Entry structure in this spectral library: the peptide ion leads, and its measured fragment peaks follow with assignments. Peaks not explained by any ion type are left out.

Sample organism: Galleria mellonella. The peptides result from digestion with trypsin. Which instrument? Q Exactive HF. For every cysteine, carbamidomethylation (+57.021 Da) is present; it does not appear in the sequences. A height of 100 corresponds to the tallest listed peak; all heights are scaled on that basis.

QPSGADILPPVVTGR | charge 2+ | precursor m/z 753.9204
201.1242 1 int VT
208.1085 15 b2-H2O
209.0924 4 b2-NH3
216.0987 3 int SGA
226.1190 2 b2
232.1408 2 y2
244.0932 2 int GAD
294.1823 4 int PPV
295.1411 2 b3-H2O
296.1243 4 b3-NH3
313.1516 2 b3
316.1617 1 y3-NH3
331.1257 16 int SGAD
333.1901 3 y3
352.1632 1 b4-H2O
353.1464 17 b4-NH3
357.1765 1 int GADI
363.2194 7 y7++
393.2498 3 int PPVV
423.1986 2 b5-H2O
424.1833 19 b5-NH3
428.1797 2 int PSGAD
432.2583 4 y4
441.2104 1 b5
494.2962 1 int PPVVT
538.2276 10 b6-H2O
539.2114 38 b6-NH3
569.3322 2 y11++
628.3798 8 y6
651.3104 4 b7-H2O
652.2987 8 b7-NH3
669.3210 1 b7
707.4197 1 y7-H2O
708.4080 8 y7-NH3
725.4323 100 y7
744.9131 77 precursor-H2O++
745.4146 79 precursor-H2O++ isotope
764.3945 7 b8-H2O
782.4107 1 b8
838.5160 35 y8
951.6010 20 y9
1057.5779 1 b11-H2O
1066.6292 19 y10
1137.6575 4 y11
1194.6869 5 y12
1281.7206 18 y13
Confidence: confident

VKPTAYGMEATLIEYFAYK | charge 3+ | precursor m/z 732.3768
215.1401 12 int TL
219.1136 4 int FA
227.1761 6 int LI
228.1712 19 b2
243.1344 17 int IE
252.1344 14 int PTA-H2O
261.0908 6 int ME
265.1181 7 int EY-CO
270.1451 16 int PTA
283.1446 8 int YF-CO
292.1295 5 int AYG
292.1660 6 y2-H2O
293.1135 13 int EY
310.1769 41 y2
311.1400 10 int YF
318.1124 5 int GME
356.2197 4 int LIE
381.2141 38 y3
382.1760 17 int YFA
406.1977 11 int IEY
422.1712 12 int EYF-H2O
433.2083 11 int PTAY
440.1827 14 int EYF
511.2196 16 int EYFA
528.2841 34 y4
566.2776 6 b11-H2O++
621.2682 11 int PTAYGM
624.3036 9 y16+++
660.3734 5 b6
691.3465 56 y5
717.3941 9 b7
802.3822 12 y6-H2O
803.3672 8 y6-NH3
820.3893 95 y6
848.4327 12 b8
933.4726 100 y7
977.4725 19 b9
1046.5574 32 y8
1131.5608 31 b11-H2O
1147.6077 19 y9
1149.5708 21 b11
1200.6285 5 y10-H2O
1218.6477 9 y10
1262.6572 8 b12
1347.6847 4 y11
Confidence: confident

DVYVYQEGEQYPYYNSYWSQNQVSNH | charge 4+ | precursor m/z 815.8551
215.1030 41 b2
253.0939 9 y2-NH3
270.1200 17 y2
315.1320 12 int QEG
340.1245 14 y3-NH3
347.1356 10 int YNS-H2O
357.1528 59 y3
365.1466 10 int YNS
378.1667 100 b3
421.1710 13 int YQE
424.1884 15 int YPY
444.1747 13 int QEGE
456.2210 40 y4
477.2357 51 b4
538.2300 19 int PYYN
567.2573 14 y5-NH3
584.2822 12 y5
625.2644 18 int PYYNS
640.2993 12 b5
681.2962 13 y6-NH3
698.3220 36 y6
788.3271 13 int PYYNSY
809.3564 20 y7-NH3
826.3815 15 y7
879.3826 8 b7-H2O
896.3929 15 y8-NH3
897.4001 21 b7
913.4145 69 y8
943.9150 7 y15++
944.4095 11 y15++ isotope
954.4209 9 b8
1082.4719 12 y9-NH3
1083.4646 15 b9
1262.5563 14 y10
1349.5811 10 y11
1374.5787 10 b11
1463.6324 7 y12
Confidence: confident

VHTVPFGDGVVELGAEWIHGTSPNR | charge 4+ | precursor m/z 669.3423
201.1239 13 int TV
217.1341 5 int PF-CO
229.1188 20 int VE
230.0779 5 int GDG
237.1354 15 b2
242.1499 3 int LGA
245.1293 3 int PF
258.1089 7 int GAE
316.1297 4 int EW
320.1726 14 b3-H2O
338.1832 15 b3
369.1889 4 y3-NH3
369.7021 2 b7++
371.1940 6 int DGVV
375.6857 2 y7-H2O++
384.6921 24 y7++
386.2154 9 y3
387.1653 4 int AEW
409.2583 3 a4
417.1771 11 int PFGD
419.2413 21 b4-H2O
427.2133 4 b8++
437.2521 23 b4
441.2336 5 y8++
444.1890 10 int GAEW
446.7221 4 b9-H2O++
455.7252 9 b9++
473.2470 12 y4
505.2596 5 b10++
534.2720 11 y9++
557.2725 10 y5-NH3
573.2689 7 int PFGDGV
574.2935 10 y5
589.7898 5 y10-H2O++
598.7953 9 y10++
614.2932 3 y6-NH3
631.3172 73 y6
634.3146 11 y11++
653.8159 4 y12-H2O++
662.8248 52 y12++
681.3733 8 b6
710.3561 3 y13-H2O++
719.3671 31 y13++
738.3943 4 b7
750.3662 3 y7-H2O
751.3535 7 y7-NH3
768.3759 100 y7
774.8840 12 y14-H2O++
783.8880 20 y14++
833.4225 18 y15++
835.4151 2 b8-H2O
853.4222 5 b8
864.4342 5 y8-NH3
881.4601 35 y8
892.4341 14 b9-H2O
910.4435 61 b9
981.5204 7 a10
991.4985 8 b10-H2O
1009.5128 37 b10
1067.5414 23 y9
1108.5769 6 b11
1196.5829 11 y10
1237.6255 9 b12
1267.6124 3 y11
1324.6422 11 y12
1437.7290 3 y13
Confidence: confident

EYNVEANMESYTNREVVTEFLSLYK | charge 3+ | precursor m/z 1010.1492
201.1240 8 int VT
214.1192 14 int NV
229.1189 8 int VE
265.1187 63 a2
275.1028 43 b2-H2O
278.1140 13 int YN
292.1669 8 y2-H2O
293.1137 31 b2
310.1769 51 y2
315.1286 6 int EAN
343.1616 9 int NVE
378.1686 6 int TEF
389.1465 100 b3-H2O
407.1571 55 b3
423.2621 15 y3
478.2315 10 a4
488.2148 24 b4-H2O
506.2263 15 b4
510.2938 34 y4
617.2602 10 b5-H2O
623.3816 7 y5
770.4446 17 y6
931.4978 6 y15++
975.0037 14 y16++
975.5119 23 y16++ isotope
1000.5416 19 y8
1039.5286 16 y17++
1040.0258 28 y17++ isotope
1099.6047 13 y9
1105.0493 12 y18++
1105.5474 23 y18++ isotope
1162.0653 28 y19++
1189.0714 6 y20-NH3++
1189.5730 13 y20-NH3++ isotope
1197.5909 45 y20++
1198.0905 73 y20++ isotope
1253.1083 14 y21-H2O++
1262.1219 62 y21++
1368.6692 16 y23++
Confidence: confident